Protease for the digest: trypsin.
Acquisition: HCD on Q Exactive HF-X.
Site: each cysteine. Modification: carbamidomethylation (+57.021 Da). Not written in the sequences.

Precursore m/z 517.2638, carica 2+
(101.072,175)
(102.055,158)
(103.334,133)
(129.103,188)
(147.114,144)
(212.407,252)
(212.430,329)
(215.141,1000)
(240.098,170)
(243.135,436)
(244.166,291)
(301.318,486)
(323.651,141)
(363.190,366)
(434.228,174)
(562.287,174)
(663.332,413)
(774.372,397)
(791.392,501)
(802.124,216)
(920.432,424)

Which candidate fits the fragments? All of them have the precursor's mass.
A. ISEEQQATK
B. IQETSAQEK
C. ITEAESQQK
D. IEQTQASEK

D
Matched b and y fragment ions: 2 for A, 4 for B, 3 for C and 8 for D.

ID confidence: 0.99
Peak assignments: 101.072 (immonium Q), 102.055 (immonium E), 129.103 (y1-18), 147.114 (y1), 215.141 (a2), 243.135 (b2), 363.190 (y3), 434.228 (y4), 562.287 (y5), 663.332 (y6), 774.372 (y7-17), 791.392 (y7), 920.432 (y8)